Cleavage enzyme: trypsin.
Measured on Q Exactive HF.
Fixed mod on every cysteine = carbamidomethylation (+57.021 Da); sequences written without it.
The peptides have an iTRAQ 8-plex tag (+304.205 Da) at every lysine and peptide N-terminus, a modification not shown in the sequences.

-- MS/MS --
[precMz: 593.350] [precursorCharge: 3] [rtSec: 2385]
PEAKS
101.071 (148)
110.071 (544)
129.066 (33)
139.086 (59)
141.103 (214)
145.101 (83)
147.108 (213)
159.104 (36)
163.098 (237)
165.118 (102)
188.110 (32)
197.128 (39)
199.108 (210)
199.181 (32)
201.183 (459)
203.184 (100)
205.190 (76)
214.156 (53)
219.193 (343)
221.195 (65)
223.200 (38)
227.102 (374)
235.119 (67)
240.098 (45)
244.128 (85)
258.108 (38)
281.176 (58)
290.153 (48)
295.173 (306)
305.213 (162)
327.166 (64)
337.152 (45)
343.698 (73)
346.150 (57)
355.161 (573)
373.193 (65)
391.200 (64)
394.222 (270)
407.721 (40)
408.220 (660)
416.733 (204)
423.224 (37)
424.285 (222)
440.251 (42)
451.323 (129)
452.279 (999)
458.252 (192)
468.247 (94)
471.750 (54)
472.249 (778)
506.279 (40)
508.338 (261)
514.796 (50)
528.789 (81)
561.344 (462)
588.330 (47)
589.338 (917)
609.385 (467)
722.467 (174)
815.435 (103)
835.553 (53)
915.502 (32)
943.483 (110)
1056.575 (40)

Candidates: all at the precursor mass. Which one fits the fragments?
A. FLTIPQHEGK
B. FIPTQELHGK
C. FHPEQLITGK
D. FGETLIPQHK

C, sequence FHPEQLITGK. Matched b and y ions: 3 for A, 3 for B, 14 for C and 2 for D.

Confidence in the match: 0.99
Ions assigned:
ion	m/z
y2+	508.338
y3+	609.385
y4+	722.467
y5+	835.553
b1+	452.279
b2+	589.338
b2++	295.173
b3++	343.698
b4+	815.435
b4++	408.220
b5+	943.483
b5++	472.249
b6+	1056.575
b6++	528.789
a1+	424.285
a2+	561.344
a5+	915.502
int(PE-CO)	199.108
int(PE)	227.102
int(HP)	235.119
int(EQ-H2O)	240.098
int(EQ)	258.108
int(PEQ-H2O)	337.152
int(PEQ)	355.161
int(PEQL)	468.247
Q immonium	101.071
H immonium	110.071
whole tag	305.213